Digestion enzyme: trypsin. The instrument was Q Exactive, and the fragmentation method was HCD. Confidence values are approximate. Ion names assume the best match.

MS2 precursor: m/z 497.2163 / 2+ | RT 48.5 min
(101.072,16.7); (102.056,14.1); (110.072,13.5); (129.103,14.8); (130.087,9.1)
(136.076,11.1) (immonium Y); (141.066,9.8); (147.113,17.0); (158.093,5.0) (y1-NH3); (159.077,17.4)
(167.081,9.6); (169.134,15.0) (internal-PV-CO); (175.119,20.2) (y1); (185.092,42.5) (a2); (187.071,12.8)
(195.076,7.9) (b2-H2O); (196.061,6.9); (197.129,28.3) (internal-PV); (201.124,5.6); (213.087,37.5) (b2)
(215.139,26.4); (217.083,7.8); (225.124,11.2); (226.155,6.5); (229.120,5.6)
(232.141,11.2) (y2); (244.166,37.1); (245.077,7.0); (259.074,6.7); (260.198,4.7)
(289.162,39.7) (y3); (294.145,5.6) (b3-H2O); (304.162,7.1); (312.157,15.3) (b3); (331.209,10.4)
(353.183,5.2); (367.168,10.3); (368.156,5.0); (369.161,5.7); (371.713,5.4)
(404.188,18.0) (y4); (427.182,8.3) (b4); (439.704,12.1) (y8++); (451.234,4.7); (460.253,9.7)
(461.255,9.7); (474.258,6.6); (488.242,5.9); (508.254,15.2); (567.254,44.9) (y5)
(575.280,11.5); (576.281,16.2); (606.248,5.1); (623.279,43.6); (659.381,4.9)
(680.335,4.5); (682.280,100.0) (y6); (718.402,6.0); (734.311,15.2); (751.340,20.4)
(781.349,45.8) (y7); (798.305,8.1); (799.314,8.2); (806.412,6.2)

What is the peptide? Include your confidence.
DPVDYDGGR (99%)

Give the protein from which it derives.
Protein disulfide-isomerase A6 (PDIA6, A0A8V0XGH4, Gallus gallus), residues 254 to 262.

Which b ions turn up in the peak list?
b2, b3 and b4.

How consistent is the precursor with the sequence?
m/z calculated: 497.2172. Resulting error: -1.9 ppm.

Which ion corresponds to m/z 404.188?
m/z 404.188 represents y4, namely the last 4 residues (DGGR), charge 1+.